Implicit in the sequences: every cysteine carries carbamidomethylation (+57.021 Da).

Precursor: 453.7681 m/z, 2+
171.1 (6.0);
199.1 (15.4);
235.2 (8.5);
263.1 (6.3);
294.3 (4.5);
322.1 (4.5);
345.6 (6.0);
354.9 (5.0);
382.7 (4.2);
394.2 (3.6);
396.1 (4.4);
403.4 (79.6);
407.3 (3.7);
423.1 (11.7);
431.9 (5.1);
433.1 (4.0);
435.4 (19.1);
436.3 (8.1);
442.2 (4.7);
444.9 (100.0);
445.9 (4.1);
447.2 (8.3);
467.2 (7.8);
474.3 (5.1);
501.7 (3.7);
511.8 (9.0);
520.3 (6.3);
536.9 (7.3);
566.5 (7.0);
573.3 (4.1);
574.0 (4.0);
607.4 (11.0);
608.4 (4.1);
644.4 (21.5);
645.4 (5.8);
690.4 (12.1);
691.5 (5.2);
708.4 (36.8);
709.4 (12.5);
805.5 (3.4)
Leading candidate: TPTSLLFK (prob. 99%)
Molecular formula: C43H71N9O12 | Monoisotopic mass: 905.5222 Da | Mass error: -0.6 ppm | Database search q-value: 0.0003 | Neutral mass: 905.522 Da | Order taken from the database: F7-K8
Peak assignments:
444.9  p-H2O^2
403.4  y7^2
708.4  y6
199.1  b2
709.4  y6 iso1
690.4  y6-H2O
607.4  y5
520.3  y4
171.1  a2
354.9  y6^2
294.3  y2
608.4  y5 iso1
407.3  y3
805.5  y7

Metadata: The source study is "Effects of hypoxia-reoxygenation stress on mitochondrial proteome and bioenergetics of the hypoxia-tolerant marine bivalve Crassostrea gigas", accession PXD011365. Source organism: Magallana gigas. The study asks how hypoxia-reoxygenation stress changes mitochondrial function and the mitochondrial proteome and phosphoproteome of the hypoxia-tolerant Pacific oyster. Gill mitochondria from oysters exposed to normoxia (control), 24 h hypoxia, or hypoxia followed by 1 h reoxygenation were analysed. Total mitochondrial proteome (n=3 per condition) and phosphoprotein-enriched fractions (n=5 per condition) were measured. Experimental condition: material: gill mitochondria; extract: phosphoprotein-enriched mitochondrial proteins. The peptides result from digestion with trypsin. Fragment tolerance: 0.5 m/z.